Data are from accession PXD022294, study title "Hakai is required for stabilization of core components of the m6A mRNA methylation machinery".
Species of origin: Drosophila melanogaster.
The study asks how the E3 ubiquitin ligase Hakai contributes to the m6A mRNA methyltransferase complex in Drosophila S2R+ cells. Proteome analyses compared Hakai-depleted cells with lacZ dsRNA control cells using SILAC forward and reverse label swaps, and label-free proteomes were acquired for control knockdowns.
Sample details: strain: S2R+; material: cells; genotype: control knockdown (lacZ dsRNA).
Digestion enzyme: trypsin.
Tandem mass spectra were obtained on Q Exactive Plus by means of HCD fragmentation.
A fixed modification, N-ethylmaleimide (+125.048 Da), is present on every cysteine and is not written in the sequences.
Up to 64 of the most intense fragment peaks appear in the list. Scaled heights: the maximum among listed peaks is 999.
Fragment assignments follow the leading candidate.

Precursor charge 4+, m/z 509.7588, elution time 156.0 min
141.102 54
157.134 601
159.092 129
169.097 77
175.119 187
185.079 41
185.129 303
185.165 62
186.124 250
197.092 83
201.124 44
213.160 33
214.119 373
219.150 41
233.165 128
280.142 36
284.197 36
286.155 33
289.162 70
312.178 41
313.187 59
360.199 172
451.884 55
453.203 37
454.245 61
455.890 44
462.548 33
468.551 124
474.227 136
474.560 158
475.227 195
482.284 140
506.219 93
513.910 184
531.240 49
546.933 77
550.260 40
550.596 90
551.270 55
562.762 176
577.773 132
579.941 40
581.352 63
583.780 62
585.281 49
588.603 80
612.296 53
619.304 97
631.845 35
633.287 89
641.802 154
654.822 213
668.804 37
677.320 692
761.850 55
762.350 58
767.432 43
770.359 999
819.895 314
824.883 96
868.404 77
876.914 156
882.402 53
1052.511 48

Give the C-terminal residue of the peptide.
Arginine [R].

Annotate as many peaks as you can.
y1 175.119
y3 2+ 280.142
y8 2+ 577.773
y9 2+ 641.802
y10 2+ 677.320
y10 3+ 451.884
y11 2+ 770.359
y11 3+ 513.910
y12 2+ 819.895
y12 3+ 546.933
y13 2+ 876.914
b2 185.129
b3 284.197
y9-NH3 2+ 633.287
y10-NH3 2+ 668.804
y11-NH3 2+ 761.850
y13-NH3 2+ 868.404
a2 157.134
int(LV-CO) 185.165
int(VN-CO) 186.124
int(LS) 201.124
int(LV) 213.160
int(VN) 214.119
int(VW) 286.155
int(VNV) 313.187
imm W 159.092
y11-NH3 2+ iso1 762.350

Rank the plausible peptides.
1. ALVNVWAQHLSEECRR	99%